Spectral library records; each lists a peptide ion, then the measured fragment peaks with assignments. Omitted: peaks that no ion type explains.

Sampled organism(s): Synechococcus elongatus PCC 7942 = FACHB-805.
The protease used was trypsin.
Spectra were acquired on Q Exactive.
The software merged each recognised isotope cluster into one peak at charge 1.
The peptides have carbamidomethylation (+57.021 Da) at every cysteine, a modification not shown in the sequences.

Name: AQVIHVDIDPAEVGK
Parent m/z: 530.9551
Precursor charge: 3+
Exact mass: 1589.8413
mass/charge intensity   label
110.0715    907         immonium H
129.1021    415         y1-H2O
130.0864    59          y1-NH3
147.1129    280         y1
183.0764    552         b2-NH3
186.1234    87          y2-H2O
200.1030    1000        b2
204.1341    427         y2
298.1390    260         internal-PAE
303.2032    385         y3
350.2182    394         internal-VIH
352.1609    106         internal-HVD
397.2052    99          internal-IDPA
432.2431    96          y4
503.2836    297         y5
600.3334    796         y6
$$$$
Estimated probability: 99%